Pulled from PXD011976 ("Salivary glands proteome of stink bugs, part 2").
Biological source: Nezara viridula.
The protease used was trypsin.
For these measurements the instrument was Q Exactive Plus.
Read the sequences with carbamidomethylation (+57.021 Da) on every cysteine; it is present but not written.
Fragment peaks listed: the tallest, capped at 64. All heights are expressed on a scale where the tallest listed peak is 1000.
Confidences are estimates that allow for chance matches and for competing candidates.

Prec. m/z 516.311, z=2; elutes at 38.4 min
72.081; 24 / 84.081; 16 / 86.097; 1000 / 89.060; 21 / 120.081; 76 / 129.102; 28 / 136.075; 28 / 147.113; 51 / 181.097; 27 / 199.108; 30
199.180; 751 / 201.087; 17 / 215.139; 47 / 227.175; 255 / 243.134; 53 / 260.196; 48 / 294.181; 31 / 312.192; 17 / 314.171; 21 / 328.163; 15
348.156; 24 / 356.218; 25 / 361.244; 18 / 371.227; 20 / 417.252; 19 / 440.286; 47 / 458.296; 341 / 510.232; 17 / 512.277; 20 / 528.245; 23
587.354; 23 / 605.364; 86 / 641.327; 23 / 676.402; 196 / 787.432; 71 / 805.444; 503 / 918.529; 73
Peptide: LLEAFPTIK
Probability: 0.99
Other contenders: none
Chemical formula: C50H82N10O13
Intensity explained: 95%
Bonds covered: 8 of 8
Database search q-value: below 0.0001
Protein: Coatomer subunit beta (NEZAVI_LOCUS3390, A0A9P0H072)
Position in protein: 442-450
Species: Nezara viridula
Observed mass: 1030.607 Da
Marked peaks: 147.113 [y1], 260.196 [y2], 361.244 [y3], 458.296 [y4], 605.364 [y5], 676.402 [y6], 805.444 [y7], 918.529 [y8], 227.175 [b2], 356.218 [b3], 129.102 [y1-H2O], 440.286 [y4-H2O], 587.354 [y5-H2O], 294.181 [y5-H2O++], 787.432 [y7-H2O], 199.180 [a2], 181.097 [int. PT-H2O], 199.108 [int. PT], 201.087 [int. EA], 215.139 [int. TI], 243.134 [int. LE], 312.192 [int. PTI], 314.171 [int. LEA], 348.156 [int. EAF], 84.081 [imm K-NH3], 86.097 [imm L/I], 120.081 [imm F]